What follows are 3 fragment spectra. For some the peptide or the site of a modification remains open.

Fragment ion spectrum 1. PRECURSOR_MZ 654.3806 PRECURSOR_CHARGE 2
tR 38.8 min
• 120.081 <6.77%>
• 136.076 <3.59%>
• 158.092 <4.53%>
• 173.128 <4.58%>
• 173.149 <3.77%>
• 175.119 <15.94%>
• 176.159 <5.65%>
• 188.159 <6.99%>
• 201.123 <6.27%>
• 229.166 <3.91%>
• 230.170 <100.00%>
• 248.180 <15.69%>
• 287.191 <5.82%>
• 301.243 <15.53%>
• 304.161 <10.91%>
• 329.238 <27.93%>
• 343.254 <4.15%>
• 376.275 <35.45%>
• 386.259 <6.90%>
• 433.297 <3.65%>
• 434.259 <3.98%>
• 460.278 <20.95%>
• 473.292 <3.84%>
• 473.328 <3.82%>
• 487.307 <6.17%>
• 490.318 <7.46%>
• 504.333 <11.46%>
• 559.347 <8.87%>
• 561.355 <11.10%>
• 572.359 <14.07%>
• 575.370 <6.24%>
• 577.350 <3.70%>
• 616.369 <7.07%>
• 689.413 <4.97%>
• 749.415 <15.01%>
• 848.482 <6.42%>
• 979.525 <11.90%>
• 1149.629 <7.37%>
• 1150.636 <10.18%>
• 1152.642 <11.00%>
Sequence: (+229.16)-VMVGMGQK(+229.16) [0.99]
Labelled peaks:
- 230.17: whole tag
- 301.24: a1
- 329.24: b1
- 376.28: y1
- 460.28: b2
- 487.31: y2-NH3
- 504.33: y2
- 559.35: b3
- 561.36: y3
- 616.37: b4
- 749.42: y5
- 848.48: y6
- 979.53: y7

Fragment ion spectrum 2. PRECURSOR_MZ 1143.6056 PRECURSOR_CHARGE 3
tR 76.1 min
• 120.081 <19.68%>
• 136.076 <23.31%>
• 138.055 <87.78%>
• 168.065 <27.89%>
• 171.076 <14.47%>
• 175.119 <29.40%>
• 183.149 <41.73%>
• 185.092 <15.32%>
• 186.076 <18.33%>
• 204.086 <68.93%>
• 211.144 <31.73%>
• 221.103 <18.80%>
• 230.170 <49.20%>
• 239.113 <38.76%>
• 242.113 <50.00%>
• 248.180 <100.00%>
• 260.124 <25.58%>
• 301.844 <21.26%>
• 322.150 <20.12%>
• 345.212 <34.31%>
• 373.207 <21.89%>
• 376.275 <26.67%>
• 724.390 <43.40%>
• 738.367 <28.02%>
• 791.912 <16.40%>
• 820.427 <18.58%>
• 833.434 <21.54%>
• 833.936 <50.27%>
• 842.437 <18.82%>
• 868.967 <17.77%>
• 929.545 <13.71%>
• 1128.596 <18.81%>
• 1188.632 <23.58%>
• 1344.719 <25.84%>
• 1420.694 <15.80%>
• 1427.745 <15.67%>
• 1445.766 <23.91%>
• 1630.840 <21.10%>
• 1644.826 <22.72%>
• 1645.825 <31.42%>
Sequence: (+229.16)-TTGIVLDSGDGVTHTVP(+15.99)IYEGYALPHAIMR [0.75]; alternatively (+229.16)-TTGIVLDSGDGVTH(+15.99)TVPIYEGYALPHAIMR [0.05]
Localization is not certain.
Labelled peaks, taking the likeliest candidate:
- 136.08: Imm-Y
- 175.12: y1
- 230.17: whole tag
- 724.39: y6
- 791.91: b14++
- 833.43: b15-H2O++
- 842.44: b15++
- 929.55: b7
- 1128.60: y10
- 1188.63: b10
- 1344.72: b12
- 1420.69: y12
- 1427.75: b13-H2O
- 1445.77: b13

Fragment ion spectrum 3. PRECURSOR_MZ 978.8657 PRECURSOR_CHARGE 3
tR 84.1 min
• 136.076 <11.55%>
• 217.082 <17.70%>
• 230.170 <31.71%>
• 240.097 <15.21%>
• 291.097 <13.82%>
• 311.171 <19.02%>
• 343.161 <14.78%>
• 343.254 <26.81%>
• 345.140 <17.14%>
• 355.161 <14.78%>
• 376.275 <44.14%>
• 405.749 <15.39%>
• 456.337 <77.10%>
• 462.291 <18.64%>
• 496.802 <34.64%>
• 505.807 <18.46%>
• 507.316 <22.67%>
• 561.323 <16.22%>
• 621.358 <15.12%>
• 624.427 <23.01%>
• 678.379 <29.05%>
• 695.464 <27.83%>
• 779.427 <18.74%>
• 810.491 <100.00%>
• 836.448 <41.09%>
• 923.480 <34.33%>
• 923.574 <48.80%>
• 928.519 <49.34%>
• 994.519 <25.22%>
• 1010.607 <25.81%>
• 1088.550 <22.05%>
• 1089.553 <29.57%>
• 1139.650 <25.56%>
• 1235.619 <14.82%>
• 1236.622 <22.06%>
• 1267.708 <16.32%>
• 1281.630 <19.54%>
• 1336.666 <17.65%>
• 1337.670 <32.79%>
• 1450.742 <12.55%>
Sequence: (+229.16)-IIPAADLSEQISLAGTEASGTGNMK(+229.16) via the M+2 peak [0.99]
Labelled peaks:
- 217.08: internal SE
- 230.17: whole tag
- 343.25: b1
- 345.14: internal SEQ
- 355.16: internal PAAD
- 376.28: y1
- 456.34: b2
- 507.32: y2
- 621.36: y3
- 624.43: b4
- 678.38: y4
- 695.46: b5
- 779.43: y5
- 810.49: b6
- 836.45: y6
- 923.48: y7
- 923.57: b7
- 994.52: y8
- 1010.61: b8
- 1139.65: b9
- 1267.71: b10
- 1281.63: y11

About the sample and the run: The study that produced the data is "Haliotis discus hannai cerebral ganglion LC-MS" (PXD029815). Sample origin: Haliotis discus hannai. Protein digestion was performed with trypsin. Instrument: LTQ FT (fragmentation by HCD).